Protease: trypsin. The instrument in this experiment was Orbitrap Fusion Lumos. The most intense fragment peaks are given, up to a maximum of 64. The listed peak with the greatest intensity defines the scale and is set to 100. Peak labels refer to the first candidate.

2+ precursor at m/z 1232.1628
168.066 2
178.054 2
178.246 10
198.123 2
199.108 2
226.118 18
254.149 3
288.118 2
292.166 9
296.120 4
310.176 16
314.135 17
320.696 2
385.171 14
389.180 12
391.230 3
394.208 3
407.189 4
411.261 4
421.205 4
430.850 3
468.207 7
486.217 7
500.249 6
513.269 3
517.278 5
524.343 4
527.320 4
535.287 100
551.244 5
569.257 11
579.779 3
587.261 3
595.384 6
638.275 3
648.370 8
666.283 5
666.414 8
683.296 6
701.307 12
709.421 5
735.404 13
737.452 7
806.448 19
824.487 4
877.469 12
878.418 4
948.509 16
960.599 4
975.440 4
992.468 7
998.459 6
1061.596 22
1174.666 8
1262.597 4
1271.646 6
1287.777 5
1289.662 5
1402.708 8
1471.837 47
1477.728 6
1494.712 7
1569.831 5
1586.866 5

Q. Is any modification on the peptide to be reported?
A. No reportable modification.

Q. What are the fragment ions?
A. 310.18 y2, 535.29 y4, 648.37 y5, 735.40 y6, 806.45 y7, 877.47 y8, 948.51 y9, 1061.60 y10, 1174.67 y11, 1287.78 y12, 1471.84 y14, 292.17 b2, 878.42 b8, 992.47 b9, 1289.66 b12, 1402.71 b13, 1586.87 b15, 421.21 y3-NH3, 517.28 y4-H2O, 975.44 b9-NH3, 579.78 b11-H2O²⁺, 1271.65 b12-H2O, 1569.83 b15-NH3, 198.12 int PQ-CO, 199.11 int PT, 226.12 int PQ, 288.12 int TDA, 314.14 int PTD, 385.17 int PTDA, 389.18 int PQY, 411.26 int PSLI, 486.22 int PTDAT, 524.34 int PSLIL, 595.38 int PSLILA

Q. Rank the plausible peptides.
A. YKPTDATTNPSLILAAASLPQYK, 99%